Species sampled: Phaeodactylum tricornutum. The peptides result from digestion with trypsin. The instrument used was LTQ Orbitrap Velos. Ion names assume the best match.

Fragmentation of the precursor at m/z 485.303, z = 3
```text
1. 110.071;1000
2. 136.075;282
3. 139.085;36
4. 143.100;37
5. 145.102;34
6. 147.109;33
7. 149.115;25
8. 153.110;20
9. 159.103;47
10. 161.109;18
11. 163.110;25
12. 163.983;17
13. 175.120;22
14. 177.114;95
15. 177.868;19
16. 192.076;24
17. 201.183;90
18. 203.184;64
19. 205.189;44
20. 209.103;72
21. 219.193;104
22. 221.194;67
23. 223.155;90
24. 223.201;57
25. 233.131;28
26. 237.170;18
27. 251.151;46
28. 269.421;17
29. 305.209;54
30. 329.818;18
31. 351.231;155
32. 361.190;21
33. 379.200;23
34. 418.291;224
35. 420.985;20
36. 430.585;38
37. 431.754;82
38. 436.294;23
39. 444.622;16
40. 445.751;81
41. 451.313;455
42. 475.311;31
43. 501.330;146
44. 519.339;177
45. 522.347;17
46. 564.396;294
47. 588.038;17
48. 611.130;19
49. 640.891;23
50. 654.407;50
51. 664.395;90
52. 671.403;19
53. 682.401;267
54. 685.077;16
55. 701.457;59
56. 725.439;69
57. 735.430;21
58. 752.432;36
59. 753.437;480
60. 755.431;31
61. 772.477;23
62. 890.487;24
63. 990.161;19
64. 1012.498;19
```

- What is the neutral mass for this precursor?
  Neutral mass: 1452.887 Da; formula: (m/z − 1.00728) × 3.

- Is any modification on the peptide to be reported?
  Yes, it has an iTRAQ 8-plex tag on the N-terminus and an iTRAQ 8-plex tag on K7.

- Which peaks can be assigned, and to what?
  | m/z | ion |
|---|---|
| 110.071 | H immonium |
| 136.075 | Y immonium |
| 209.103 | internal-AH |
| 305.209 | intact tag |
| 351.231 | y3++ |
| 418.291 | b1+ |
| 445.751 | b5++ |
| 451.313 | y1+ |
| 501.330 | b2-H2O+ |
| 519.339 | b2+ |
| 564.396 | y2+ |
| 654.407 | a3+ |
| 664.395 | b3-H2O+ |
| 682.401 | b3+ |
| 701.457 | y3+ |
| 725.439 | a4+ |
| 735.430 | b4-H2O+ |
| 753.437 | b4+ |
| 890.487 | b5+ |

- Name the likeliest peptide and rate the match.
  [iTRAQ8plex]-LTYAHIK[iTRAQ8plex] (very strong, 99%)

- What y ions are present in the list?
  y1, y2 and y3.

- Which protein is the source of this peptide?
  H(+)-transporting two-sector ATPase (PTTT1_LOCUS9686, A0A8J9X105), residues 456 to 462.

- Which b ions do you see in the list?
  b1, b2, b3, b4 and b5.

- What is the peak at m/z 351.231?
  The m/z 351.231 peak is y3++, meaning the last 3 residues (HIK), charge 2+.